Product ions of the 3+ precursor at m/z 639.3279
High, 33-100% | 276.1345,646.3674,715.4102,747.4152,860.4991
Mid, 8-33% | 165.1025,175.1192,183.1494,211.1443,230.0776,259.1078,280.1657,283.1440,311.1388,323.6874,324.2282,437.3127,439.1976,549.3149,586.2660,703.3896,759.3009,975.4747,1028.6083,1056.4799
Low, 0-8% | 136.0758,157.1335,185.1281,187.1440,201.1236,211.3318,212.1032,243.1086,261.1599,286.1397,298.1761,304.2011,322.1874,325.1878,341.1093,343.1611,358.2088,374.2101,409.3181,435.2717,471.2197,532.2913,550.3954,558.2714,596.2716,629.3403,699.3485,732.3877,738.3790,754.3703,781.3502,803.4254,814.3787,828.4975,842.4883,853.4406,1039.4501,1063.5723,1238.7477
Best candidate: FQYFLDNQLTPNIFR [0.99]
Mods: none | Monoisotopic mass: 1914.9628 Da | Precursor error: -0.5 ppm | Explained intensity: 61% | Bond coverage: 12 of 14 | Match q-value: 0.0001 | Precursor neutral mass: 1914.962 Da | Residues whose order the peaks leave open: F1-Q2, N7-Q8
Marked peaks:
mz,ion
646.3674,y5
747.4152,y6
276.1345,b2
860.4991,y7
439.1976,b3
323.6874,y5^2
175.1192,y1
586.2660,b4
259.1078,b2-NH3
1056.4799,b8
283.1440,int(YF-CO)
549.3149,y4
311.1388,int(YF)
230.0776,int(DN)
212.1032,int(PN)
322.1874,y2
699.3485,b5
814.3787,b6
325.1878,int(PNI)
136.0758,imm. Y
532.2913,y4-NH3
374.2101,y6^2
629.3403,y5-NH3
435.2717,y3
1039.4501,b8-NH3
243.1086,int(NQ)
842.4883,y7-H2O
471.2197,int(LDNQ)
558.2714,a4
261.1599,int(FL)
343.1611,int(LDN)

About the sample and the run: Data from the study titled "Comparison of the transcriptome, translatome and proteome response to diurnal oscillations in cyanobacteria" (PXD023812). The material is from Synechocystis sp. PCC 6803 substr. GT-I. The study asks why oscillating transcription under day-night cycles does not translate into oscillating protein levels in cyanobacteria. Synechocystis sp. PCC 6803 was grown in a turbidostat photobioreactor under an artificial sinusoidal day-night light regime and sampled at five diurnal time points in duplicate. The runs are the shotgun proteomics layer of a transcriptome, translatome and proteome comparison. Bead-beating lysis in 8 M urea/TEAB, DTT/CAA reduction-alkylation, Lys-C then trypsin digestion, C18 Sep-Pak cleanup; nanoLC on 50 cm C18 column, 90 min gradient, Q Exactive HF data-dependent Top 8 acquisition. Sample details: strain: PCC 6803 substrain GT-I; material: cells; medium: BG-11; setting: turbidostat photobioreactor, artificial day-night light regime, 7% CO2. Proteolytic enzyme: trypsin. Instrument and fragmentation method: Q Exactive HF, HCD.